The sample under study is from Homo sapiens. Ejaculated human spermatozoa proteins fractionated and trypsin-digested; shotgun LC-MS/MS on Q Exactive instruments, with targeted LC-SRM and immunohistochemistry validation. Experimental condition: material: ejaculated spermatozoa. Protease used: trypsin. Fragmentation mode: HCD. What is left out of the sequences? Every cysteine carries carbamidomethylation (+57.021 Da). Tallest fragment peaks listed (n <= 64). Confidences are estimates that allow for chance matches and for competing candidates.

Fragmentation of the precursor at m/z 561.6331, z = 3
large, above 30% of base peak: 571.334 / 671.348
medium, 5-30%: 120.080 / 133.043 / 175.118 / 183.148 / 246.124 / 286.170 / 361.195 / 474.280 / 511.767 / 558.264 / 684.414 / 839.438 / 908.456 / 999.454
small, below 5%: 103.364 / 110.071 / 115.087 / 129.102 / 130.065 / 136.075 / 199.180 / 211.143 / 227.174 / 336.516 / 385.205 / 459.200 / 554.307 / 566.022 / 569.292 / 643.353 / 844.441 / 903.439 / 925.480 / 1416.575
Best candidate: FSSHVLPACLPLWR 99%
Modified residues: only the fixed ones; Formula: C79H119N21O18S; Precursor mass error: +0.7 ppm; Explained intensity: 81%; Species: Homo sapiens; Measured neutral mass: 1681.877 Da; Stretches of unproven order: F1-H4, P7-A8
Matched peaks:
571.334 → y4
671.348 → b6
133.043 → C(cam) immonium
286.170 → y4^2+
120.080 → F immonium
558.264 → b5
474.280 → y3
684.414 → y5
175.118 → y1
999.454 → b9
361.195 → y2
839.438 → b8
183.148 → int. LP-CO
554.307 → y4-NH3
459.200 → b4
844.441 → y6
643.353 → a6
211.143 → int. LP
110.071 → H immonium